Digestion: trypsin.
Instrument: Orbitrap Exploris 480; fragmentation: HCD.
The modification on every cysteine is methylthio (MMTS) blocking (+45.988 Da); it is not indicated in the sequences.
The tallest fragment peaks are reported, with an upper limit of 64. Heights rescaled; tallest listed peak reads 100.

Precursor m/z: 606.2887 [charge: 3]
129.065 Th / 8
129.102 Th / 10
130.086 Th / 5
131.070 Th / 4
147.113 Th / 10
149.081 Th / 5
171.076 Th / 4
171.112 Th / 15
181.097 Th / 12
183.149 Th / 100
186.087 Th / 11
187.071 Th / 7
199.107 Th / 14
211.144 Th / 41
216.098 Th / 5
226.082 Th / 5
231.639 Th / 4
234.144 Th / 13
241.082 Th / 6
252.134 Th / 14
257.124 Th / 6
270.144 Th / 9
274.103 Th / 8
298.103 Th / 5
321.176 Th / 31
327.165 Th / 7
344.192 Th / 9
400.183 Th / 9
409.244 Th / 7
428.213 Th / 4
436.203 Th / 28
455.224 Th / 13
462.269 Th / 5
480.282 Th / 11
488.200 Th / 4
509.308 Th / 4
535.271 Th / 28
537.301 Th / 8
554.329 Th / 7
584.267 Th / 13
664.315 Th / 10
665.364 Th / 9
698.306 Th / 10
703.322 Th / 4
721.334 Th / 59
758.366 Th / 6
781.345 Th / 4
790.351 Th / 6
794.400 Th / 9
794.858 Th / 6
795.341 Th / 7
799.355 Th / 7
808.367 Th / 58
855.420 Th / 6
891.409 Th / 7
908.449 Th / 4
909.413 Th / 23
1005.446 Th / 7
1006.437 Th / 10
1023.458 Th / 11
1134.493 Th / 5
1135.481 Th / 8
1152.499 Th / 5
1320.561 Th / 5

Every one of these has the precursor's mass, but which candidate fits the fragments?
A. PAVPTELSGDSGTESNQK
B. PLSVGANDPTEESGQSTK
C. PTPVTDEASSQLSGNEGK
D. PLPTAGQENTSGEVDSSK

Result: D, PLPTAGQENTSGEVDSSK.

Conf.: 0.99
Ions assigned: internal AG at 129.065, y1-H2O at 129.102, y1-NH3 at 130.086, y1 at 147.113, internal PT-CO at 171.112, internal PT-H2O at 181.097, a2 at 183.149, internal GQ at 186.087, internal GE at 187.071, internal PT at 199.107, b2 at 211.144, internal NT at 216.098, y2 at 234.144, internal PTA-H2O at 252.134, internal AGQ at 257.124, internal PTA at 270.144, internal SGE at 274.103, y3 at 321.176, internal PTAG at 327.165, b4 at 409.244, y4 at 436.203, internal PTAGQ at 455.224, b5-H2O at 462.269, b5 at 480.282, a6 at 509.308, y5 at 535.271, b6 at 537.301, internal PTAGQE at 584.267, y6 at 664.315, b7 at 665.364, y7-H2O at 703.322, y7 at 721.334, y8-H2O at 790.351, b8 at 794.400, y16-H2O²⁺ at 794.858, y16-NH3²⁺ at 795.341, y8 at 808.367, b9 at 908.449, y9 at 909.413, y10-H2O at 1005.446, y10-NH3 at 1006.437, y10 at 1023.458, y11-H2O at 1134.493, y11-NH3 at 1135.481, y11 at 1152.499, y13-NH3 at 1320.561